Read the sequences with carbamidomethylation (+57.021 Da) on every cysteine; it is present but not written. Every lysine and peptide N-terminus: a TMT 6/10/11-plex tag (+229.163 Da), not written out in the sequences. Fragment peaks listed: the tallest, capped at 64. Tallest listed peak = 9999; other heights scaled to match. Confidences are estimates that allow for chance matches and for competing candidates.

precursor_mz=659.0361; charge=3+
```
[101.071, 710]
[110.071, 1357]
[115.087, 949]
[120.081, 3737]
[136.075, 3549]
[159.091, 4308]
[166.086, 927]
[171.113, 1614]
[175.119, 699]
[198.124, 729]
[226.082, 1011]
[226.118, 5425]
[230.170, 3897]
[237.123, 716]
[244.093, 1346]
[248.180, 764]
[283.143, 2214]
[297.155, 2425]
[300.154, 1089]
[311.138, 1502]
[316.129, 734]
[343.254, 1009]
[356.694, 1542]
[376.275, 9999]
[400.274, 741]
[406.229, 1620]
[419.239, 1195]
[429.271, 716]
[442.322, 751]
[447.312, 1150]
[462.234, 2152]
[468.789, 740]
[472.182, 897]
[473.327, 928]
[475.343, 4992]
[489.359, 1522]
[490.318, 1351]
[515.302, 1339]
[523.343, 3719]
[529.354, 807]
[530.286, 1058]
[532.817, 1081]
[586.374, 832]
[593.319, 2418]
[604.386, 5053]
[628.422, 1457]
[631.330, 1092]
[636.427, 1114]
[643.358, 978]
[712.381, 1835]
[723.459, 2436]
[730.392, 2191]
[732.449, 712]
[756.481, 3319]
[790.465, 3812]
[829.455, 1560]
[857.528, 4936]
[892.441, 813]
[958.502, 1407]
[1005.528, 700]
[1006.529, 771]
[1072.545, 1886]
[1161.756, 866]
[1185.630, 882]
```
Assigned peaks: 376.275 y1, 604.386 y3, 475.343 y2, 159.091 immonium W, 230.170 cleaved tag, 790.465 y4, 730.392 b5, 1072.545 b8, 712.381 b5-18, 829.455 b6, 958.502 b7, 515.302 b3, 643.358 b4, 1185.630 b9, 586.374 y3-18, 400.274 b2, 101.071 immonium Q
Likeliest peptide: AVDQSVENLWEVK
How sure: confident, 99%
Chemical formula: C83[13C]8H145N19[15N]2O27; Calculated monoisotopic mass: 1974.0828 Da; Mass error: +1.9 ppm; Explained intensity: 39%; Cleavages seen: 11 of 12; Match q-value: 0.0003; Organism: Oceanidesulfovibrio marinus; Cleavage: one end was not made by the enzyme

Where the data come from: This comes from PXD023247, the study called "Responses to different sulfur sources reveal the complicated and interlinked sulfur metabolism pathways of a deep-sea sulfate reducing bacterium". Source species: Oceanidesulfovibrio marinus. Experimental condition: run type: fraction series; strain: CS1; material: cells. The protease used was trypsin. Run on Q Exactive Plus, fragmented with HCD.